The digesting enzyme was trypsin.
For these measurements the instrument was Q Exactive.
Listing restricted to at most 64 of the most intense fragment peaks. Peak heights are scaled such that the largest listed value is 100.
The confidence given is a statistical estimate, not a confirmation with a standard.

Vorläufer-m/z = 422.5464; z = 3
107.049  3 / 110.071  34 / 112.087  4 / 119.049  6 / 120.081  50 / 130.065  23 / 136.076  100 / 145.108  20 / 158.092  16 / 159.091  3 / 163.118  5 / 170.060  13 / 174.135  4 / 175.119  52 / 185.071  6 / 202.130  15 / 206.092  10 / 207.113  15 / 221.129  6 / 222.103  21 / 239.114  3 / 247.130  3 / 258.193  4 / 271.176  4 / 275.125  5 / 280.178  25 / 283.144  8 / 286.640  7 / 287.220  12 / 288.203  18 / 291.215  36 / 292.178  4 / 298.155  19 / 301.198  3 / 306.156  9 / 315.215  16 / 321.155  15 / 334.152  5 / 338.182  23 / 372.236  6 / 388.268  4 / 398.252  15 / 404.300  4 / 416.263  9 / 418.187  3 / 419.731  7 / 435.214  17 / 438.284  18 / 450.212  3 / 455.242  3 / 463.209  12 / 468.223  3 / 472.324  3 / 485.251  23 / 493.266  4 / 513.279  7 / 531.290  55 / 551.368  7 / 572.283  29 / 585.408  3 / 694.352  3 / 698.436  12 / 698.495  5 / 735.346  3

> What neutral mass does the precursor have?
1264.617 Da, where the mass equals 3 times (m/z − 1.00728).

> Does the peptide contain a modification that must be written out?
Yes; an iTRAQ 4-plex tag on the N-terminus.

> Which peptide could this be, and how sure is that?
[iTRAQ4plex]-GLTDYSFYR (99%)

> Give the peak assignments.
112.087 -> Imm-R-17, 120.081 -> Imm-F, 136.076 -> Imm-Y, 145.108 -> whole tag, 158.092 -> y1-17, 174.135 -> a1, 175.119 -> y1, 202.130 -> b1, 287.220 -> a2, 315.215 -> b2, 321.155 -> y2-17, 338.182 -> y2, 388.268 -> a3, 398.252 -> b3-18, 416.263 -> b3, 468.223 -> y3-17, 485.251 -> y3, 513.279 -> b4-18, 531.290 -> b4, 572.283 -> y4, 694.352 -> b5, 735.346 -> y5

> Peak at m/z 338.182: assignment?
Identity of m/z 338.182: y2 - the last 2 residues (YR), charge 1+.

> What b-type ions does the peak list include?
b1, b2, b3, b4 and b5.

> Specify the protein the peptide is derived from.
Izumo sperm-egg fusion protein 1 (Izumo1, Q9D9J7), residues 192 to 200.